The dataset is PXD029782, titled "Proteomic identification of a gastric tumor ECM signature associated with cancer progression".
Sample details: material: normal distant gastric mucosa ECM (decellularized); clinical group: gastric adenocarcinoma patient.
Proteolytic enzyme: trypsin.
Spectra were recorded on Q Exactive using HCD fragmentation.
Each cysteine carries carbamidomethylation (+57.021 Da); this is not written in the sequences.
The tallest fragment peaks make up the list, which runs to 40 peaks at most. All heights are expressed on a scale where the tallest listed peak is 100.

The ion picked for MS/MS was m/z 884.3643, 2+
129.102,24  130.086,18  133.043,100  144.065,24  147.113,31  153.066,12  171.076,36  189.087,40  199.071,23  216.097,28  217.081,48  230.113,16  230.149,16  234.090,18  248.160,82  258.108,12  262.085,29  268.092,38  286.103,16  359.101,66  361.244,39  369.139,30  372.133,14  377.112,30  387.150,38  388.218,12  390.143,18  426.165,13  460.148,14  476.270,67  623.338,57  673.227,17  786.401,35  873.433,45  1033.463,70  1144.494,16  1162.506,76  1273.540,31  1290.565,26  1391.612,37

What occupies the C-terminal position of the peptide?
The residue is lysine (K).

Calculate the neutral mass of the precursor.
Applying (m/z − 1.00728) × 2 yields 1766.714 Da.

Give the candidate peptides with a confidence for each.
1. DTCTQECSYFN[Deamidated]ITK	firm

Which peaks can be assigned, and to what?
y1-H2O: 129.102
y1-NH3: 130.086
Imm-C(cam): 133.043
y1: 147.113
a2: 189.087
b2-H2O: 199.071
b2: 217.081
internal TQ: 230.113
y2-H2O: 230.149
internal TC-CO: 234.090
y2: 248.160
internal QE: 258.108
internal TC: 262.085
b3-H2O: 359.101
y3: 361.244
internal CTQ-H2O: 372.133
b3: 377.112
internal CTQ: 390.143
internal YFN[Deamidated]: 426.165
b4-H2O: 460.148
y4: 476.270
y5: 623.338
y6: 786.401
y7: 873.433
y8: 1033.463
y9-H2O: 1144.494
y9: 1162.506
y10-NH3: 1273.540
y10: 1290.565
y11: 1391.612

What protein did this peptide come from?
Integrin beta-1 (ITGB1, P05556), residues 659 to 672.

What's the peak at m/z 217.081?
Peak m/z 217.081 -> b2: the first 2 residues (DT), charge 1+.

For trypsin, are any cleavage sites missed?
Zero.

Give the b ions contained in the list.
b2 and b3.